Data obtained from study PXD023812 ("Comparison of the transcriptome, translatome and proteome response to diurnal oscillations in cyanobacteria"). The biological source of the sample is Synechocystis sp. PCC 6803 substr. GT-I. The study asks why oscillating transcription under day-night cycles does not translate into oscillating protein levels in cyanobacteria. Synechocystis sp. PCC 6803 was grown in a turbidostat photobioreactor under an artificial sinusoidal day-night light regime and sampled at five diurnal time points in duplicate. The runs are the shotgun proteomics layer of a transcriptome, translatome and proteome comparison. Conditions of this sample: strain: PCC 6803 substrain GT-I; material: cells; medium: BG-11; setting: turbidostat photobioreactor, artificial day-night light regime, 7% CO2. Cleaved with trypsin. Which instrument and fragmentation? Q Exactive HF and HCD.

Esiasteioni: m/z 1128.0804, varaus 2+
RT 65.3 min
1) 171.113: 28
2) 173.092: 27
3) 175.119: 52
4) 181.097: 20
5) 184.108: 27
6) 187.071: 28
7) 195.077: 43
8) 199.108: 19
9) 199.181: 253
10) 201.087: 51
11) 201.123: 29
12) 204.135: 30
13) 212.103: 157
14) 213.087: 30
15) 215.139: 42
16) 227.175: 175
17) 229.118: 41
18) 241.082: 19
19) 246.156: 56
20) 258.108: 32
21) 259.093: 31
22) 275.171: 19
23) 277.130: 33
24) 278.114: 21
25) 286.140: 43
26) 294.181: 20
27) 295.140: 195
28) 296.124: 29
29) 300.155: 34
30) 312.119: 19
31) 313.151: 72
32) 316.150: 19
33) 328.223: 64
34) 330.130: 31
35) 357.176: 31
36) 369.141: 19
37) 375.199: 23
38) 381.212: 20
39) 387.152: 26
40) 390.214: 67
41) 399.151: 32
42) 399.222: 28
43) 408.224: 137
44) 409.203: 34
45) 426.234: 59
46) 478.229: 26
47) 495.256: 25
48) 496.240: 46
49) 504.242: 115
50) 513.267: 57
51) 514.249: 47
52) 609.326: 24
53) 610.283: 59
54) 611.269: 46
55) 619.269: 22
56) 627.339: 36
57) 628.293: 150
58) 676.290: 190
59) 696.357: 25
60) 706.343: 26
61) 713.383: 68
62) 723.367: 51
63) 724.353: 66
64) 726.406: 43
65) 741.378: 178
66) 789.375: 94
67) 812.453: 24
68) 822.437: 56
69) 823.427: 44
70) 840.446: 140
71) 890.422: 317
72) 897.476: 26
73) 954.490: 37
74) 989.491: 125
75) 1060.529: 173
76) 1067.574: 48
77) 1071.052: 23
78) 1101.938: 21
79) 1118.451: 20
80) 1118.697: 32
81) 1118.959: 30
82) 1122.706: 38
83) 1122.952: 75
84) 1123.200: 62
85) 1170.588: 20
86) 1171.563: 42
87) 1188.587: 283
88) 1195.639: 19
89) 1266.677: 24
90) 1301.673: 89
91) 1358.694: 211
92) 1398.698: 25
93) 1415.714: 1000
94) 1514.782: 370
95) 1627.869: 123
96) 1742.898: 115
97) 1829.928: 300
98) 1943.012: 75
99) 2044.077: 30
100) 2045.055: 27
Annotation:
y1+: 175.119
y2+: 246.156
y3+: 375.199
y4+: 504.242
y5+: 619.269
y6+: 676.290
y7+: 789.375
y8+: 890.422
y9+: 989.491
y10+: 1060.529
y11+: 1188.587
y12+: 1301.673
y13+: 1358.694
y14+: 1415.714
y15+: 1514.782
y16+: 1627.869
y17+: 1742.898
y18+: 1829.928
y19+: 1943.012
y21++: 1071.052
b2+: 212.103
b3+: 313.151
b4+: 426.234
b5+: 513.267
b6+: 628.293
b7+: 741.378
b8+: 840.446
b9+: 897.476
b10+: 954.490
b11+: 1067.574
b12+: 1195.639
b13+: 1266.677
y11-NH3+: 1171.563
y14-NH3+: 1398.698
b2-NH3+: 195.077
b3-H2O+: 295.140
b3-NH3+: 296.124
b4-H2O+: 408.224
b5-H2O+: 495.256
b5-NH3+: 496.240
b6-H2O+: 610.283
b6-NH3+: 611.269
b7-H2O+: 723.367
b7-NH3+: 724.353
b8-H2O+: 822.437
b8-NH3+: 823.427
a2+: 184.108
a7+: 713.383
a8+: 812.453
int. GI: 171.113
int. EA-CO: 173.092
int. PT-H2O: 181.097
int. PT: 199.108
int. EA: 201.087
int. LS: 201.123
int. TL: 215.139
int. DL: 229.118
int. EE-H2O: 241.082
int. EE: 259.093
int. LGD: 286.140
int. EEA-H2O: 312.119
int. LSD: 316.150
int. EEA: 330.130
int. PTLS: 399.222
int. PTLSD: 514.249
int. PTLSDL: 627.339
Likeliest peptide: NPTLSDLVGGIQAVTLGDEEAR (near certain, 99%)
Modified residues: none; Backbone bonds with an ion: 21 of 21; Source protein: Ycf45 protein (ycf45, P72964); Organism: Synechocystis sp.; Order not fixed by the main ion series: none